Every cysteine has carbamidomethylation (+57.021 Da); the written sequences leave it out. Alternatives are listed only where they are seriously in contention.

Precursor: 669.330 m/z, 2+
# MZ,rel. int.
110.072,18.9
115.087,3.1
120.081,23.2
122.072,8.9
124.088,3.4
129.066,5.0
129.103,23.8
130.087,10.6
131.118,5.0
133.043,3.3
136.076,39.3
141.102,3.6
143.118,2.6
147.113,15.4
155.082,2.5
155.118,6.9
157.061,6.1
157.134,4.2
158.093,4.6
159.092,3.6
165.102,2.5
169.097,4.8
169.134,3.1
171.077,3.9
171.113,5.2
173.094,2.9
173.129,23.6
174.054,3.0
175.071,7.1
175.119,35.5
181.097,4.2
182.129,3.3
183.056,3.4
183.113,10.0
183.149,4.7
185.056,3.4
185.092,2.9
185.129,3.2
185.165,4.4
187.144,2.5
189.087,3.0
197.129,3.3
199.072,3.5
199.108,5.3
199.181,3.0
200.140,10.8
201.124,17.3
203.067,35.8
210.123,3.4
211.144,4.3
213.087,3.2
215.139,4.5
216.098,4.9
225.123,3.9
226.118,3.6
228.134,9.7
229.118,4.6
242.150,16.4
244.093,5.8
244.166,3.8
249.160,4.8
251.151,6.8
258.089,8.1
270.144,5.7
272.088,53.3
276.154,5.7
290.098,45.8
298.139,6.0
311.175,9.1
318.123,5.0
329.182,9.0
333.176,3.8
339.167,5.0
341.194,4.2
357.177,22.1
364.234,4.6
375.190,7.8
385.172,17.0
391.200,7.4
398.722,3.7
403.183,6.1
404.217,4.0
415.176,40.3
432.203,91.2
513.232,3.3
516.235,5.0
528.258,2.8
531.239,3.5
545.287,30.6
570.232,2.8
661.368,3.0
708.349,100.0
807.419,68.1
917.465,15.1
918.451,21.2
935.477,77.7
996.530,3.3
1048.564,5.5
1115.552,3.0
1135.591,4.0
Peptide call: SDSIQVYIPCR
Certainty: 99%
Also possible: n/a
Monoisotopic mass: 1336.6445 Da; Share of listed intensity explained: 70%; Bond coverage: 8 of 10; Residues the ladder does not order: S1-D2, P9-C10
Identified fragments: y1 = 175.12; y3 = 432.20; y4 = 545.29; y5 = 708.35; y6 = 807.42; y6++ = 404.22; y7 = 935.48; y8 = 1048.56; y9 = 1135.59; b2 = 203.07; b3 = 290.10; b4 = 403.18; b5 = 531.24; y1-NH3 = 158.09; y2-NH3 = 318.12; y3-NH3 = 415.18; y4-NH3 = 528.26; y7-NH3 = 918.45; b2-H2O = 185.06; b3-H2O = 272.09; b4-H2O = 385.17; b5-H2O = 513.23; a2 = 175.07; a4 = 375.19; int. SI-CO = 173.13; int. SI-H2O = 183.11; int. IP-CO = 183.15; int. QV-CO = 200.14; int. SI = 201.12; int. IP = 211.14; int. QV = 228.13; int. IQ = 242.15; int. PC = 258.09; int. SIQ = 329.18; int. QVY = 391.20; immonium C(cam) = 133.04; immonium Y = 136.08

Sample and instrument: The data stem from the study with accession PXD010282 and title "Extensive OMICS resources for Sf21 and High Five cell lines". The study covers Spodoptera frugiperda and Trichoplusia ni. Sample conditions: strain: Sf21; material: cells; extract: tryptic peptides, high pH reversed-phase prefractionated; method: MaxQuant Andromeda peak list, HCD FTMS. Digest: trypsin. Charge deconvolution was applied to those fragments whose charge was readable.